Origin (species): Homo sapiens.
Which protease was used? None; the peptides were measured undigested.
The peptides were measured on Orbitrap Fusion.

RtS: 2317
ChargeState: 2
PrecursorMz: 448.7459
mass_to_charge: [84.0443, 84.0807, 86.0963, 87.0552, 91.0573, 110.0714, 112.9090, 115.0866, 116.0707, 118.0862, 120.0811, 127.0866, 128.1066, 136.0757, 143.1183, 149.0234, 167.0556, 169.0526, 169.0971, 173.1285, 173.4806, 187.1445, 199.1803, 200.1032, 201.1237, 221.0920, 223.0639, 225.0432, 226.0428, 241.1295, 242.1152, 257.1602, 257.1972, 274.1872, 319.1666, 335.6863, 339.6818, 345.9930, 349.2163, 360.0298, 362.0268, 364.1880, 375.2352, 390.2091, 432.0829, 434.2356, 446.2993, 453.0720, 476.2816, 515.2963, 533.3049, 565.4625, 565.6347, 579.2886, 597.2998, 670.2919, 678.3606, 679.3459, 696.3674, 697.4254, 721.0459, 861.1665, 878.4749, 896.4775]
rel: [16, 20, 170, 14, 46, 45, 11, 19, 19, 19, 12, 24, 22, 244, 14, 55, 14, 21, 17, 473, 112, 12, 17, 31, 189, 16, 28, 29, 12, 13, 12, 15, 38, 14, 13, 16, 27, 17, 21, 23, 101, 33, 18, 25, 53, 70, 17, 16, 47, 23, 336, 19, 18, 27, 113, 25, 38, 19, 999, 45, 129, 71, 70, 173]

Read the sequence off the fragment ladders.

Precursor neutral mass is 895.477 Da (m/z 448.7459, charge state 2+).

Series: y; read from: C-terminus; start: water plus a proton (19.018):
y1 118.0862: +99.0684 = V
y2 274.1872: +156.1010 = R
y3 375.2352: +101.0480 = T
y4 476.2816: +101.0464 = T
y5 533.3049: +57.0233 = G
y6 696.3674: +163.0625 = Y
From the last y ion up to MH+: 200.12 = a gap that could be L/I + S, or T + V

The b-ion series, read from the N-terminus, with a start of 1.007 (one proton):
b2 201.1237: +200.1164 = a gap that could be L/I + S, or T + V
b3 364.1880: +163.0643 = Y

Result: (200.1164 Da)YGTTRV, incomplete where a mass is shown.

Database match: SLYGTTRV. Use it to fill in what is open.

The gap of 200.1164 is SL, calculated 200.116.
Whole peptide: calculated 895.476 Da, measured 895.477.

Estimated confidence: confident, 99%
Annotation: 86.0963: imm(L/I), 118.0862: y1, 136.0757: imm(Y), 173.1285: a2, 201.1237: b2, 221.0920: int(YG), 257.1602: y2-NH3, 274.1872: y2, 339.6818: y6-H2O^2+, 364.1880: b3, 375.2352: y3, 390.2091: b7^2+, 476.2816: y4, 515.2963: y5-H2O, 533.3049: y5, 678.3606: y6-H2O, 679.3459: y6-NH3, 696.3674: y6, 896.4775: precursor